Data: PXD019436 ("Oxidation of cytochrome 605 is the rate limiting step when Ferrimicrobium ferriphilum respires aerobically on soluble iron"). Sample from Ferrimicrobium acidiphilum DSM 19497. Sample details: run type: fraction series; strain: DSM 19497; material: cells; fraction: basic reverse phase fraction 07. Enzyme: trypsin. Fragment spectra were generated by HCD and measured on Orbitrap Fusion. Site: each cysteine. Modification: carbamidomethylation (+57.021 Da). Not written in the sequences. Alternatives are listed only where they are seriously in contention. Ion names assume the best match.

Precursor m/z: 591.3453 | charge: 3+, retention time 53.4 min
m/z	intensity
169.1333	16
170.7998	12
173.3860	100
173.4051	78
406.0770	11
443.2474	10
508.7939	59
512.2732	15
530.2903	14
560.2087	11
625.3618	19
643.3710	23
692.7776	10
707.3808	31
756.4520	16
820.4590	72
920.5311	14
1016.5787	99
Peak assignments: 1016.5787 y9, 820.4590 y7, 508.7939 y9++, 707.3808 y6, 643.3710 b6, 625.3618 b6-H2O, 756.4520 b7, 512.2732 b5-H2O, 530.2903 b5
Proposed peptide: LSLSQ(+0.98)ILPVIENFGLK (prob. 85%) or none of these (prob. 15%)
PTMs: deamidation on Q5
Formula: C83H138N18O24
Error: +0.5 ppm
Explained intensity: 57%
Backbone bonds with an ion: 5 of 15
Source protein: NAD-specific glutamate dehydrogenase (gdhB, A0A0D8FYP6)
Location: 557-572
Organism: Ferrimicrobium acidiphilum
Order not shown by the fragments: L1-Q5, P8-V9, E11-K16